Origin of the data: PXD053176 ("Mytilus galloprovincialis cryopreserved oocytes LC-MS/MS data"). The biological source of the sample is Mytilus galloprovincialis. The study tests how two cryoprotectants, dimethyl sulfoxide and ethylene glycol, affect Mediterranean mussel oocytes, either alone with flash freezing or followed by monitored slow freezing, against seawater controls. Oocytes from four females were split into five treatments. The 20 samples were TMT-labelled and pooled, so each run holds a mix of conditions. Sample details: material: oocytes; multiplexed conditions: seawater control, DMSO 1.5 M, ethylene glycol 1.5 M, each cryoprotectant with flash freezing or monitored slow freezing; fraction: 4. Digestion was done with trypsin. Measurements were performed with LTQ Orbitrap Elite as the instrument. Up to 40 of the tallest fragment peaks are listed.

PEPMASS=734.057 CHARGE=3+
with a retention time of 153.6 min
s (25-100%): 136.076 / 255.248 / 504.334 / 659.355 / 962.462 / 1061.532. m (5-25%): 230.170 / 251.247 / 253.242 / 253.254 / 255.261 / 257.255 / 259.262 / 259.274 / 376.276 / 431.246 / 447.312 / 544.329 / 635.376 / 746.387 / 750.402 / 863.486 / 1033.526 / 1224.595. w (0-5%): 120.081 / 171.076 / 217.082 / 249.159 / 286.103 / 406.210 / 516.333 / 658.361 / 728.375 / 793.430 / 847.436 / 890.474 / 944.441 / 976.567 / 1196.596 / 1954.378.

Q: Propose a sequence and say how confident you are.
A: (tmt)-SNLDSTDVYILDMGAK(tmt)
Confidence: very strong, 99%

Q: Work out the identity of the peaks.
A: 962.462: b7, 136.076: imm Y, 504.334: y3, 1061.532: b8, 659.355: b4, 230.170: tag ion, 750.402: y5, 376.276: y1, 635.376: y4, 1224.595: b9, 544.329: b3, 863.486: y6, 431.246: b2, 447.312: y2, 746.387: b5, 847.436: b6, 1196.596: a9, 516.333: a3, 217.082: int. TD, 976.567: y7, 728.375: p-NH3^3+